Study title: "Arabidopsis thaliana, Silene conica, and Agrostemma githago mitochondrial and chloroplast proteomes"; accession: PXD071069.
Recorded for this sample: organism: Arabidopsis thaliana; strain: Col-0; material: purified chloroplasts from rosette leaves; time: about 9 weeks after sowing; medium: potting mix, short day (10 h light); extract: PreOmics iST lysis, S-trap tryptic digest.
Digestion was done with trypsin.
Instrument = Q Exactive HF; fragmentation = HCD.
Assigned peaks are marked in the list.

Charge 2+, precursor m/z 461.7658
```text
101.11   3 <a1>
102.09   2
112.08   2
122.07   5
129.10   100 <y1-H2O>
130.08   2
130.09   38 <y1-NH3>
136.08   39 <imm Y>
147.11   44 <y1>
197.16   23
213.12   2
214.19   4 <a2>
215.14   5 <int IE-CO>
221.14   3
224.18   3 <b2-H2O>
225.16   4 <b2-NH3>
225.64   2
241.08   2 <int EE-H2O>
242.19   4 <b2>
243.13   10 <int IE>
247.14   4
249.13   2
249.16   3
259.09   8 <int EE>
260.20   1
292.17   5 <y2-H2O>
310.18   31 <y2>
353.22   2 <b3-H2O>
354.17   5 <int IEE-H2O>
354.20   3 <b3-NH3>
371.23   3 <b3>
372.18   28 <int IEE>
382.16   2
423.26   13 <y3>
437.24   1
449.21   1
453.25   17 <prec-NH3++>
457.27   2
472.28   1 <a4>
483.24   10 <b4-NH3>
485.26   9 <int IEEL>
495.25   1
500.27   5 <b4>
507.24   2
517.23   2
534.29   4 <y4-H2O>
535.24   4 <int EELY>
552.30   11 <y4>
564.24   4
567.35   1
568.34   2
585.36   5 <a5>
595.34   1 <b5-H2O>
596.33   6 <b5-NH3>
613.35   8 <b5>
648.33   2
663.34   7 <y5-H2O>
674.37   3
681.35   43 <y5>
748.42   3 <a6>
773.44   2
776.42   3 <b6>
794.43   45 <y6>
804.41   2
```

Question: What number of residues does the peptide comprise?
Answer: Residue count: 7.

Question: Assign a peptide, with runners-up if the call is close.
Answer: KIEELYK
Certainty: confident